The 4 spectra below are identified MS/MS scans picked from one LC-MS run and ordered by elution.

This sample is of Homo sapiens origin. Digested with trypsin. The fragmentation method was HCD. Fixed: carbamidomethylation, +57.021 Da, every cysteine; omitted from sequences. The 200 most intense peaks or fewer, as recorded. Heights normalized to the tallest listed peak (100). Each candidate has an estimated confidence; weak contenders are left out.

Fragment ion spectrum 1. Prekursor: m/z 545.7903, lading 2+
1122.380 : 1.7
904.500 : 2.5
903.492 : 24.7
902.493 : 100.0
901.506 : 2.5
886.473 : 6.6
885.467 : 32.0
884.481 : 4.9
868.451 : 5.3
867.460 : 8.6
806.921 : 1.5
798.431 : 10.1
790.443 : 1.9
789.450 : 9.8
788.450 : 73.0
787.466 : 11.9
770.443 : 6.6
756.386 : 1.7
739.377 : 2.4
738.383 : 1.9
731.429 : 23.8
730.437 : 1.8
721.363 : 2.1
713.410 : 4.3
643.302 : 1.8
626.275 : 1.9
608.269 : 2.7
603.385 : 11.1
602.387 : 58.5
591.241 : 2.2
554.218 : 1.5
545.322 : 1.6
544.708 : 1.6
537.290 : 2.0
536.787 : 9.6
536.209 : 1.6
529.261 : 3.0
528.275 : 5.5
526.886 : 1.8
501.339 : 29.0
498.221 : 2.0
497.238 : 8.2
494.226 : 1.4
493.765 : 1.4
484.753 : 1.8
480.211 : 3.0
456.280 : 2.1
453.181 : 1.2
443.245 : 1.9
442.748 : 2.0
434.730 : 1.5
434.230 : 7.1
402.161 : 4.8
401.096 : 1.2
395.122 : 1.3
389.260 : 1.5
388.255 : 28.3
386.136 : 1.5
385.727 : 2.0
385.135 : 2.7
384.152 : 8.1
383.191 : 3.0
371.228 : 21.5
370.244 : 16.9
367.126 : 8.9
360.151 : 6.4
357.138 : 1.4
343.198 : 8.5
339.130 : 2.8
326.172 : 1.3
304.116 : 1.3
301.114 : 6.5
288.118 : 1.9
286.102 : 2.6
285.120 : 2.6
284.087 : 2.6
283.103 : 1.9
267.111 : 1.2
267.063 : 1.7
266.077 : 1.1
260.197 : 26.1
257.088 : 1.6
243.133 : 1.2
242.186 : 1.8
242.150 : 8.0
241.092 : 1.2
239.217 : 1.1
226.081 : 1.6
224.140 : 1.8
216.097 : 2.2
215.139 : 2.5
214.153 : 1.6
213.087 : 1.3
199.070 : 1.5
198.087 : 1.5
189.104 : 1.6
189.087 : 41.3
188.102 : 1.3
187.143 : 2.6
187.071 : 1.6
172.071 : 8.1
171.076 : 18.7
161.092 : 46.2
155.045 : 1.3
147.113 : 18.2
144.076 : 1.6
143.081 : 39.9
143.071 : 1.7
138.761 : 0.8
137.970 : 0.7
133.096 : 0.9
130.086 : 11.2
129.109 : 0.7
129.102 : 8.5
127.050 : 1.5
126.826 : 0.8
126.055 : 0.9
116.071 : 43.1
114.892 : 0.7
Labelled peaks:
  147.113 y1
  260.197 y2
  388.255 y3
  501.339 y4
  602.387 y5
  731.429 y6
  788.450 y7
  902.493 y8
  189.087 b2
  360.151 b4
  129.102 y1-H2O
  130.086 y1-NH3
  242.186 y2-H2O
  370.244 y3-H2O
  371.228 y3-NH3
  770.443 y7-H2O
  385.727 y7-H2O^2
  884.481 y8-H2O
  885.467 y8-NH3
  442.748 y8-H2O^2
  493.765 y9-NH3^2
  171.076 b2-H2O
  285.120 b3-H2O
  286.102 b3-NH3
  161.092 a2
  536.787 precursor-H2O^2
  144.076 int NG-CO
  172.071 int NG
  187.071 int GQ[+0.9840]
  187.143 int TI-CO
  188.102 int TN-CO
  198.087 int TN-H2O
  214.153 int IQ-CO
  215.139 int TI
  216.097 int TN
  242.150 int IQ
  288.118 int GQ[+0.9840]T
  301.114 int NGQ[+0.9840]
  343.198 int TIQ
  402.161 int TNGQ[+0.9840]
  456.280 int TIQL
  389.260 y3 M+1
  537.290 precursor-H2O^2 M+1
  603.385 y5 M+1
  789.450 y7 M+1
  886.473 y8-NH3 M+1
  903.492 y8 M+1
  904.500 y8 M+2
Ranking:
#1 STNGQ[+0.9840]TIQLK, probability 0.99

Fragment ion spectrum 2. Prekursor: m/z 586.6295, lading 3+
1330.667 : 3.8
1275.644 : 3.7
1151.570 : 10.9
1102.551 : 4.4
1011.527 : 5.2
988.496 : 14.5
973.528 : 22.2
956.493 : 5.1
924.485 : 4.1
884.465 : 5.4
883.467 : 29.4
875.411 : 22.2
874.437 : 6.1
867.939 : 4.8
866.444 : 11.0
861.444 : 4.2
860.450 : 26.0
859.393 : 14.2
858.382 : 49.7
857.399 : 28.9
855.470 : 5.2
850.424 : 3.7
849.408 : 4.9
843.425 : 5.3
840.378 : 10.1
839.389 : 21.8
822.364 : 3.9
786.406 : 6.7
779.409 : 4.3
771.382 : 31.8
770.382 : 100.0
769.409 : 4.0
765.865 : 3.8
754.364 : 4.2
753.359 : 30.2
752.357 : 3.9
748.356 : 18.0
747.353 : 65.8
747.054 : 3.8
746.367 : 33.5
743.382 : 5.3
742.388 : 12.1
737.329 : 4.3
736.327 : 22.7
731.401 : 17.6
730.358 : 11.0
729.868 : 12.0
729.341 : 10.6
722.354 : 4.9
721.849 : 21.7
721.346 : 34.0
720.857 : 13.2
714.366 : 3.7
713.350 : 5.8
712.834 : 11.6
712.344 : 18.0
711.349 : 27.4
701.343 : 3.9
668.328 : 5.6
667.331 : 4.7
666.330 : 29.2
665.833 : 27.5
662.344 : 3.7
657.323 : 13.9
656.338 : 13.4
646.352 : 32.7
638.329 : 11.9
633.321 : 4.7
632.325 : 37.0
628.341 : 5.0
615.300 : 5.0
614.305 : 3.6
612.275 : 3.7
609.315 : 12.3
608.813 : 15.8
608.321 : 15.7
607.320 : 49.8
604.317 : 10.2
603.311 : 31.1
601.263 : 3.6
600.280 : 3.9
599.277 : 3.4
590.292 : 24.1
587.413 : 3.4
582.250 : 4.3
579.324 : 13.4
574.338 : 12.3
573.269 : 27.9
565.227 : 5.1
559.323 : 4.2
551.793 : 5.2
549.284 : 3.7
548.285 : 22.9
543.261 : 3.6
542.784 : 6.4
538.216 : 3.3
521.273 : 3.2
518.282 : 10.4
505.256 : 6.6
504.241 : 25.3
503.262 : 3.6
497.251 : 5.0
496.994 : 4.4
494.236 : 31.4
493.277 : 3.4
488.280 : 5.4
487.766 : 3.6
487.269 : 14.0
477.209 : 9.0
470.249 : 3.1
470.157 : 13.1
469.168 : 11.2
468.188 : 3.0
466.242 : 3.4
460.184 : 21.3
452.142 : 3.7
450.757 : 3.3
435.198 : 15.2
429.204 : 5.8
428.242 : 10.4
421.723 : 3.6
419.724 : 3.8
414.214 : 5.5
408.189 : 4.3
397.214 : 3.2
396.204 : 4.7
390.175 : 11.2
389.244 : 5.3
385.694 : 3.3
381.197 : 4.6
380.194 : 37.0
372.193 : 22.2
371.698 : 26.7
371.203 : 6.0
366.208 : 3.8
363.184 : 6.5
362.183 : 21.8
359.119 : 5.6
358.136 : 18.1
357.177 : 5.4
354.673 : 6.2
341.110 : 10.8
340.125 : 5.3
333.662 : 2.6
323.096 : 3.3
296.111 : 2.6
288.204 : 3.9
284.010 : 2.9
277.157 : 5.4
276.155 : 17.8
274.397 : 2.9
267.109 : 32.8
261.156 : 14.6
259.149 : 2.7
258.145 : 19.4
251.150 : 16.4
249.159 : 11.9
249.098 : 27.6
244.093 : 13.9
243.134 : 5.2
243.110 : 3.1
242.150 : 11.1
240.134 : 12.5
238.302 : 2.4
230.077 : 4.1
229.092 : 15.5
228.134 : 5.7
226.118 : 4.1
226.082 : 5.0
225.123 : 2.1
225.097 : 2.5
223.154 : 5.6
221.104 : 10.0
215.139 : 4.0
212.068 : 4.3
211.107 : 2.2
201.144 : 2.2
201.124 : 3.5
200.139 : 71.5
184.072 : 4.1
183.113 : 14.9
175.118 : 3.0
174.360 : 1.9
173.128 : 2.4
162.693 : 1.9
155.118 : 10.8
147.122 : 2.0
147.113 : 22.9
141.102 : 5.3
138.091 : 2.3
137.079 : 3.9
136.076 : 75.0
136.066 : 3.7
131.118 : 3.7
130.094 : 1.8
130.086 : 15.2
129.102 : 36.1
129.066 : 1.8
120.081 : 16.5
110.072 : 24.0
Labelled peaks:
  147.113 y1
  276.155 y2
  389.244 y3
  518.282 y4
  632.325 y5
  747.353 y6
  875.411 y7
  988.496 y8
  228.134 b2
  357.177 b3
  494.236 b4
  607.320 b5
  770.382 b6
  385.694 b6^2
  883.467 b7
  1011.527 b8
  129.102 y1-H2O
  130.086 y1-NH3
  258.145 y2-H2O
  615.300 y5-NH3
  729.341 y6-H2O
  857.399 y7-H2O
  858.382 y7-NH3
  429.204 y7-H2O^2
  211.107 b2-NH3
  477.209 b4-NH3
  590.292 b5-NH3
  753.359 b6-NH3
  866.444 b7-NH3
  200.139 a2
  466.242 a4
  579.324 a5
  742.388 a6
  855.470 a7
  215.139 int LE-CO
  223.154 int HL-CO
  225.123 int LE-H2O
  230.077 int N[+0.9840]N
  242.150 int LQ
  243.134 int LE
  244.093 int QN[+0.9840]
  249.098 int EH-H2O
  249.159 int LY-CO
  251.150 int HL
  267.109 int EH
  277.157 int LY
  341.110 int N[+0.9840]NE-H2O
  358.136 int QN[+0.9840]N
  359.119 int N[+0.9840]NE
  362.183 int LEH-H2O
  380.194 int LEH
  414.214 int HLY
  493.277 int LEHL
  110.072 imm. H
  136.076 imm. Y
  137.079 imm. Y M+1
  201.144 a2 M+1
  259.149 y2-H2O M+1
  363.184 int LEH-H2O M+1
  381.197 int LEH M+1
  608.321 b5 M+1
  748.356 y6 M+1
  754.364 b6-NH3 M+1
  771.382 b6 M+1
  859.393 y7-NH3 M+1
  884.465 b7 M+1
Ranking:
#1 NLEHLYLQN[+0.9840]NEIEK, probability 0.95

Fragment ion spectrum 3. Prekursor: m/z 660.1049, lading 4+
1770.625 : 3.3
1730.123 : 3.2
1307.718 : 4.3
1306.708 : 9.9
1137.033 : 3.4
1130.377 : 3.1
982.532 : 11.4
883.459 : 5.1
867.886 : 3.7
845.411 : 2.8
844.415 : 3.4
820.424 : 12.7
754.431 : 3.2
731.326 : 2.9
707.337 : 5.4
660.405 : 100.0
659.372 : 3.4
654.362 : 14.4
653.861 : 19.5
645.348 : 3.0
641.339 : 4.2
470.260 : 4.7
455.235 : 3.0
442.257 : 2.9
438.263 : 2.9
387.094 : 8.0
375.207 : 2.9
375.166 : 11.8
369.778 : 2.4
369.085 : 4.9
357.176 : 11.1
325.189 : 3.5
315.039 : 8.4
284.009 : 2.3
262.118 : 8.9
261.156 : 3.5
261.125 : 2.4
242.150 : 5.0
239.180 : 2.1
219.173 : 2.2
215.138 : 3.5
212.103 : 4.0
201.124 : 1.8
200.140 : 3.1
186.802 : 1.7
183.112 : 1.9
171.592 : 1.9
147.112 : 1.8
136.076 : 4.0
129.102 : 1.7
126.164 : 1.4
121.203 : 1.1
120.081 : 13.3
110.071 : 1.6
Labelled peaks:
  147.112 y1
  261.156 y2
  455.235 y4
  641.339 y6
  883.459 y8
  982.532 y9
  1306.708 y12
  653.861 y12^2
  242.150 b2
  357.176 b3
  470.260 b4
  844.415 b7
  129.102 y1-H2O
  645.348 y12-NH3^2
  183.112 int LS-H2O
  201.124 int LS
  212.103 int PN
  261.125 int PY
  262.118 int FN
  325.189 int NLP
  375.166 int PYN
  110.071 imm. H
  120.081 imm. F
  136.076 imm. Y
  654.362 y12^2 M+1
  845.411 b7 M+1
  1307.718 y12 M+1
Ranking:
#1 LQDIPYNIFNLPNIVELSVGHNK, probability 0.99

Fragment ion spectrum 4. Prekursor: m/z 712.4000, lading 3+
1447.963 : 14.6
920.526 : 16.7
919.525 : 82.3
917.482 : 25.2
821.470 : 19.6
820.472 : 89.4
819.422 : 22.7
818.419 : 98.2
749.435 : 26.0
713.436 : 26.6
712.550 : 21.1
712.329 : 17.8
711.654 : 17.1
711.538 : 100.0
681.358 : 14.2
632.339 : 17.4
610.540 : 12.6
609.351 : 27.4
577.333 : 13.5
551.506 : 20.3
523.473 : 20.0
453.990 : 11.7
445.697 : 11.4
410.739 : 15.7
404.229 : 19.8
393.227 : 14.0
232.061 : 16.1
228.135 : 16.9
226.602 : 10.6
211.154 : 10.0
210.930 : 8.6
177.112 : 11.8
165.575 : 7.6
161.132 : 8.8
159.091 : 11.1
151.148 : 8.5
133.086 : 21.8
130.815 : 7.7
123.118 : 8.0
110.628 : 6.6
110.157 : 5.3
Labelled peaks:
  404.229 y3
  632.339 y5
  818.419 y6
  917.482 y7
  393.227 b4
  749.435 b8
  820.472 b9
  410.739 b9^2
  919.525 b10
  609.351 b13^2
  228.135 int LN
  159.091 imm. W
  819.422 y6 M+1
  821.470 b9 M+1
  920.526 b10 M+1
Ranking:
#1 GVVHLATAAVLNAVWDLWAK isolated at M+1, probability 0.90